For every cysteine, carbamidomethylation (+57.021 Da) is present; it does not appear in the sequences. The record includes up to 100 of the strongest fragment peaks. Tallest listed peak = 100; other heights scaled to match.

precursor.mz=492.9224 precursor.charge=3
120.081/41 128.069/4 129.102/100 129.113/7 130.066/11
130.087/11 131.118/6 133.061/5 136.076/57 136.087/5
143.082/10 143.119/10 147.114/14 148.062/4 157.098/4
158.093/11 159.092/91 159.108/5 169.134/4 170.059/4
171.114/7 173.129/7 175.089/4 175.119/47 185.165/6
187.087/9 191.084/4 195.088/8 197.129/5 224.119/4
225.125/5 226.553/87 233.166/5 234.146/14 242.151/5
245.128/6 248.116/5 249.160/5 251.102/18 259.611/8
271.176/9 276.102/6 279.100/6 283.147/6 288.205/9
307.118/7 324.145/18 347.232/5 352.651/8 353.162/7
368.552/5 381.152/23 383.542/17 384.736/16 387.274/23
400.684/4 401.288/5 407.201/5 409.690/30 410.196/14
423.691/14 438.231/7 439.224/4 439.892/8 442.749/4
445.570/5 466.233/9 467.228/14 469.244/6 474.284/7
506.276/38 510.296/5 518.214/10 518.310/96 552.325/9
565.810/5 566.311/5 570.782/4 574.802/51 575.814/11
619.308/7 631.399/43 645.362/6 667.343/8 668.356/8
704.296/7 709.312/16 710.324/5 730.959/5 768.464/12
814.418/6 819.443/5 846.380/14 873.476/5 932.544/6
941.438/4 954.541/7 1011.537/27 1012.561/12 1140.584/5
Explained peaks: 175.119 -> y1, 288.205 -> y2, 387.274 -> y3, 518.310 -> y4, 631.399 -> y5, 768.464 -> y6, 384.736 -> y6^2+, 954.541 -> y8, 1011.537 -> y9, 506.276 -> y9^2+, 574.802 -> y10^2+, 383.542 -> y10^3+, 445.570 -> y11^3+, 143.082 -> b2, 709.312 -> b7, 846.380 -> b8, 423.691 -> b8^2+, 158.093 -> y1-NH3, 271.176 -> y2-NH3, 469.244 -> y8-NH3^2+, 565.810 -> y10-H2O^2+, 941.438 -> b9-H2O, 381.152 -> HGAD internal, 129.113 -> imm(R), 159.092 -> imm(W), 566.311 -> y10-H2O^2+ isotope
Leading candidate: AAWHGADHIMVIR [near certain]
PTMs: none; Chemical formula: C66H101N21O16S; Mass error: -0.1 ppm; Cleavages seen: 10 of 12; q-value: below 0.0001; Precursor neutral mass: 1475.745 Da; Cleavage: one end was not made by the enzyme

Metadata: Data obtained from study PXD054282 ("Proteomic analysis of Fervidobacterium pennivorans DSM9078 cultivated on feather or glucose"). The analysed material came from Fervidobacterium pennivorans DSM 9078. The digest was prepared with trypsin. Acquired on Orbitrap Exploris 480.